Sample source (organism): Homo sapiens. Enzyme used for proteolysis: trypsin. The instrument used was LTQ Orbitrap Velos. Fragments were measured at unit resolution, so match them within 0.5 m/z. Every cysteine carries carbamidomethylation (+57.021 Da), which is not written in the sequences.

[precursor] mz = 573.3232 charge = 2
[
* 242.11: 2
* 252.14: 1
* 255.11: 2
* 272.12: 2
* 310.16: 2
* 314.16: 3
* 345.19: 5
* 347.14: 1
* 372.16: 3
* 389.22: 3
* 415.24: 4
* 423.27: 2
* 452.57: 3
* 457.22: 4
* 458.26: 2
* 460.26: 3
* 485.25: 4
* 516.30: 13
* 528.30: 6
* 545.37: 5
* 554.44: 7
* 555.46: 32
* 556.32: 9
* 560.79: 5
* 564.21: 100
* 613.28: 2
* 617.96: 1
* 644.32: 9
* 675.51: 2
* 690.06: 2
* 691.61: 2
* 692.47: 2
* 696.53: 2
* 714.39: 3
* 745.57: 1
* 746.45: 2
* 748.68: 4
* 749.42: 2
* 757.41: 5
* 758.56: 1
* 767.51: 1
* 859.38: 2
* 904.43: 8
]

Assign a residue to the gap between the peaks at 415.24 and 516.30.
The difference is 101.06, which corresponds to threonine (T), residue mass 101.05.

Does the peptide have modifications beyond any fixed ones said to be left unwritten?
Yes. The peptide carries the following: a heavy SILAC label on R9.

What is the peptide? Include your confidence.
#1 QLFLQTYAR(+6.02), near certain, 99%

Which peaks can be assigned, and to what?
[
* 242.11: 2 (b2)
* 252.14: 1 (y2)
* 255.11: 2 (?)
* 272.12: 2 (?)
* 310.16: 2 (?)
* 314.16: 3 (?)
* 345.19: 5 (?)
* 347.14: 1 (?)
* 372.16: 3 (b3-NH3)
* 389.22: 3 (b3)
* 415.24: 4 (y3)
* 423.27: 2 (?)
* 452.57: 3 (?)
* 457.22: 4 (?)
* 458.26: 2 (?)
* 460.26: 3 (?)
* 485.25: 4 (b4-NH3)
* 516.30: 13 (y4)
* 528.30: 6 (?)
* 545.37: 5 (?)
* 554.44: 7 (?)
* 555.46: 32 (?)
* 556.32: 9 (?)
* 560.79: 5 (?)
* 564.21: 100 (precursor-H2O++)
* 613.28: 2 (b5-NH3)
* 617.96: 1 (?)
* 644.32: 9 (y5)
* 675.51: 2 (?)
* 690.06: 2 (?)
* 691.61: 2 (?)
* 692.47: 2 (?)
* 696.53: 2 (?)
* 714.39: 3 (b6-NH3)
* 745.57: 1 (?)
* 746.45: 2 (?)
* 748.68: 4 (?)
* 749.42: 2 (?)
* 757.41: 5 (y6)
* 758.56: 1 (y6 isotope)
* 767.51: 1 (?)
* 859.38: 2 (?)
* 904.43: 8 (y7)
]